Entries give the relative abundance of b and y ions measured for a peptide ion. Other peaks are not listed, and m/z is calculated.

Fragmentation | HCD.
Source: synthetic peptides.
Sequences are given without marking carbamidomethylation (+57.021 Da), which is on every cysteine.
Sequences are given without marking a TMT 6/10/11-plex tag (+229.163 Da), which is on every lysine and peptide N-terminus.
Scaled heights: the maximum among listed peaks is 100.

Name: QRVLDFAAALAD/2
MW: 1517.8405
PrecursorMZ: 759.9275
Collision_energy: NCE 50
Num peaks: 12
134.045 33 y1
205.082 29 y2
358.229 43 b1
494.793 86 b6 2+
514.330 29 b2
530.311 67 b7 2+
565.830 10 b8 2+
613.398 10 b3
726.482 14 b4
841.509 100 b5
988.578 19 b6
1059.615 14 b7

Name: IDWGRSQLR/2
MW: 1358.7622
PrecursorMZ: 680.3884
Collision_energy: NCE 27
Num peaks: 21
175.119 38 y1
288.203 4 y2
343.254 16 b1
416.262 4 y3
429.245 3 b5 2+
451.751 100 y7 2+
458.281 88 b2
472.761 2 b6 2+
503.294 11 y4
509.265 7 y8 2+
536.790 5 b7 2+
593.333 10 b8 2+
644.361 8 b3
701.382 7 b4
716.416 3 y6
857.483 5 b5
902.495 48 y7
944.515 2 b6
1017.522 7 y8
1072.574 5 b7
1185.658 26 b8

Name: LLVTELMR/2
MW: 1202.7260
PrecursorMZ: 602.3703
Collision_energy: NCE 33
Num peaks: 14
175.119 100 y1
306.159 7 y2
343.254 71 b1
419.243 61 y3
456.338 44 b2
548.286 5 y4
555.407 40 b3
649.334 24 y5
656.454 21 b4
748.402 28 y6
785.497 95 b5
861.486 63 y7
898.581 64 b6
1029.622 20 b7

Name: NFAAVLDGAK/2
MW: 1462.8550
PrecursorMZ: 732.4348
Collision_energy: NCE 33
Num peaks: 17
344.213 3 b1
376.276 2 y1
447.313 1 y2
491.282 2 b2
504.334 9 y3
562.319 3 b3
619.361 2 y4
633.356 3 b4
732.424 100 b5
831.514 1 y6
845.508 1 b6
902.551 1 y7
960.535 3 b7
973.588 1 y8
1017.557 1 b8
1088.594 1 b9
1120.656 1 y9

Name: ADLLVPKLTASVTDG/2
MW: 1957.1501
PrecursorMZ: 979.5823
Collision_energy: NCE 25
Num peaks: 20
292.114 1 y3
301.207 5 b1
416.234 26 b2
529.318 10 b3
598.394 5 b7 2+
642.402 21 b4
654.936 11 b8 2+
705.460 11 b9 2+
740.979 19 b10 2+
741.471 70 b5
784.495 17 b11 2+
834.029 45 b12 2+
884.553 25 b13 2+
942.066 100 b14 2+
1217.694 40 y10
1308.865 1 b8
1316.762 7 y11
1429.846 3 y12
1542.930 6 y13
1657.957 1 y14

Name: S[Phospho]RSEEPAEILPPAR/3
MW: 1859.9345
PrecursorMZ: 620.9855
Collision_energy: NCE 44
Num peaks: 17
175.119 61 y1
220.634 12 y4 2+
246.156 5 y2
277.138 2 b2 2+
343.209 29 y3
385.176 2 b4 2+
397.169 2 b1
398.240 3 y7 2+
440.262 100 y4
498.223 5 b6 2+
533.742 4 b7 2+
553.346 28 y5
598.263 8 b8 2+
666.430 17 y6
795.472 10 y7
866.509 8 y8
963.562 14 y9

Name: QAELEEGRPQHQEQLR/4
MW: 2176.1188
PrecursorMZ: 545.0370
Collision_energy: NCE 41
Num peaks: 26
175.119 30 y1
288.203 7 y2
358.229 59 b1
405.714 5 y6 2+
416.262 17 y3
429.266 74 b2
518.270 8 y8 2+
545.304 25 y4
558.308 100 b3
571.804 5 b8 2+
596.321 2 y9 2+
620.330 2 b9 2+
624.831 24 y10 2+
671.393 20 b4
673.363 25 y5
684.359 16 b10 2+
689.353 28 y11 2+
752.889 4 b11 2+
753.874 28 y12 2+
800.435 7 b5
810.422 19 y6
874.937 1 y14 2+
910.456 1 y15 2+
929.478 2 b6
938.480 2 y7
1035.533 17 y8

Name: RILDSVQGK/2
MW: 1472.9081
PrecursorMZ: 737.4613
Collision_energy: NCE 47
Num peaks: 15
364.237 4 b4 2+
376.276 33 y1
386.271 55 b1
433.297 32 y2
499.355 11 b2
561.356 22 y3
612.439 14 b3
660.424 10 y4
727.466 100 b4
747.456 30 y5
814.498 7 b5
862.483 9 y6
913.567 6 b6
975.567 8 y7
1088.651 7 y8

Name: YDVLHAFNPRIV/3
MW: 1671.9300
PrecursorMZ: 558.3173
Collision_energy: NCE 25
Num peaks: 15
429.240 100 b5 2+
464.758 62 b6 2+
477.269 53 y8 2+
484.324 19 y4
508.260 26 b2
538.292 13 b7 2+
583.346 27 y10 2+
595.314 23 b8 2+
598.367 19 y5
607.329 18 b3
720.413 62 b4
745.436 50 y6
816.473 56 y7
857.472 3 b5
953.532 7 y8

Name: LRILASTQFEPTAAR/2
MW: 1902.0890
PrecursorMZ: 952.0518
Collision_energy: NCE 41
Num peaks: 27
175.119 84 y1
246.156 8 y2
317.193 11 y3
343.254 26 b1
492.824 5 b7 2+
499.355 23 b2
515.294 100 y5
556.853 39 b8 2+
612.439 3 b3
630.387 15 b9 2+
644.336 4 y6
694.909 38 b10 2+
725.523 4 b4
743.435 3 b11 2+
780.928 3 y14 2+
791.405 9 y7
796.561 4 b5
883.593 3 b6
984.640 7 b7
1020.511 4 y9
1107.543 8 y10
1112.699 14 b8
1178.580 11 y11
1259.767 4 b9
1291.664 10 y12
1388.810 14 b10
1404.748 7 y13

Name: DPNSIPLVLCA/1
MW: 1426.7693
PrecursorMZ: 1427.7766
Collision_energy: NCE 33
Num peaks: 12
250.086 7 y2
345.197 57 b1
363.170 6 y3
556.293 15 b3
643.325 100 b4
672.375 16 y6
756.409 78 b5
853.462 13 b6
966.546 30 b7
1065.614 26 b8
1178.698 10 b9
1338.729 4 b10

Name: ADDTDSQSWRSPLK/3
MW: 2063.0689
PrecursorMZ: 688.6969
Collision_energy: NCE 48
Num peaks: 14
293.710 1 y3 2+
301.207 35 b1
376.276 100 y1
416.234 62 b2
489.360 22 y2
531.261 78 b3
586.413 36 y3
632.309 14 b4
659.377 4 y9 2+
673.445 19 y4
747.336 51 b5
834.368 10 b6
962.426 5 b7
1049.458 3 b8